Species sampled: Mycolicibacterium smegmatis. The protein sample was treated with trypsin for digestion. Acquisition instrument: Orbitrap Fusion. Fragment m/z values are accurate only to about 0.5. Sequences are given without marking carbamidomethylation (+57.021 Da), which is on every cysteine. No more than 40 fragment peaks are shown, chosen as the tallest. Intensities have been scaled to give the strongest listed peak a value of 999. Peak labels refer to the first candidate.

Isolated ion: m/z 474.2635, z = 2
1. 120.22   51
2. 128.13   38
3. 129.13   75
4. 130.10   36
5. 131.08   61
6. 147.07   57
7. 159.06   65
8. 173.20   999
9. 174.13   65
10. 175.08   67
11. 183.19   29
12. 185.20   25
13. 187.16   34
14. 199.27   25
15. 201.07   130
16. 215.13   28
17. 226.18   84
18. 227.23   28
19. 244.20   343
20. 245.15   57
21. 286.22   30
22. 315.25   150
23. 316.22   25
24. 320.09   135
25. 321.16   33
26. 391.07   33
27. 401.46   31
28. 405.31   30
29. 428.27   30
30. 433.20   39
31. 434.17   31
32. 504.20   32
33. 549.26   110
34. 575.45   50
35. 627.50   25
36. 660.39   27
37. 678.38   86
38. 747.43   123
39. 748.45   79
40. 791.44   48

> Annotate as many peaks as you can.
147.07: y1 +K
244.20: y2 +P
315.25: y3 +A
428.27: y4 +I
575.45: y5 +F
747.43: y7 +GD
201.07: b2 +SL
129.13: y1-18
226.18: y2-18
183.19: b2-18
173.20: a2
120.22: immonium F

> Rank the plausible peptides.
  SLGDFIAPK	0.98

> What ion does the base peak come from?
It is a2 at m/z 173.20: the first 2 residues (SL), charge 1+, minus CO.

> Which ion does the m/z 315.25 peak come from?
For m/z 315.25, the assignment is y3: the last 3 residues (APK), charge 1+.

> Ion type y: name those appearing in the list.
y1, y2, y3, y4, y5 and y7.

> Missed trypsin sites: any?
Count: 0.